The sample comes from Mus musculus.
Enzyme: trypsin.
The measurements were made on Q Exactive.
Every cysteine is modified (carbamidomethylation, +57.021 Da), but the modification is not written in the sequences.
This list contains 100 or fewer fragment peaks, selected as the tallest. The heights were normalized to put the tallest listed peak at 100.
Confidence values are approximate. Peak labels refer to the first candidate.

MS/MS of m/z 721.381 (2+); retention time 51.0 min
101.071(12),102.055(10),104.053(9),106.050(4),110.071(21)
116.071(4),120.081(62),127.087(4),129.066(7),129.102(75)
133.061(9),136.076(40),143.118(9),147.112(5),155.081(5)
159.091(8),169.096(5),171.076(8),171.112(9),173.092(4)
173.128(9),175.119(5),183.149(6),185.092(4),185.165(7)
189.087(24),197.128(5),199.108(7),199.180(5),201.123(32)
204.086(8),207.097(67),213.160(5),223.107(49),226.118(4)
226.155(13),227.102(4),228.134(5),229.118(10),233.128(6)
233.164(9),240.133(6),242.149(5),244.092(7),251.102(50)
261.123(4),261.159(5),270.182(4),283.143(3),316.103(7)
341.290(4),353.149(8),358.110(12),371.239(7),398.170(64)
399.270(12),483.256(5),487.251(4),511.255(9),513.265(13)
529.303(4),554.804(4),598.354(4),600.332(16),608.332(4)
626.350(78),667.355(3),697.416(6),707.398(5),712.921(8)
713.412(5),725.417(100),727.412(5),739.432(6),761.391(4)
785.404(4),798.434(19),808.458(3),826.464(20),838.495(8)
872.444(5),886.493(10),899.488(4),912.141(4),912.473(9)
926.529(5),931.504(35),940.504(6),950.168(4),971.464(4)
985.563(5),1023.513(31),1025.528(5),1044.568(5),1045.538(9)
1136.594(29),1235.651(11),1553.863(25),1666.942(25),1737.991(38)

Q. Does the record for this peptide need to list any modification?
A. No modifications to list.

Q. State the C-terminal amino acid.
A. Serine, S.

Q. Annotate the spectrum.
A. 106.050 = y1 | 207.097 = y2 | 931.504 = y9 | 251.102 = b2 | 398.170 = b3 | 511.255 = b4 | 1023.513 = b9 | 1136.594 = b10 | 189.087 = y2-H2O | 223.107 = a2 | 483.256 = a4 | 513.265 = PKGTE internal | 626.350 = PKGTEL internal | 102.055 = E immonium | 120.081 = F immonium | 136.076 = Y immonium

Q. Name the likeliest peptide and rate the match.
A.
#1 SYFIPKGTELVTS [very high]

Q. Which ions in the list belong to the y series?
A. y1, y2 and y9.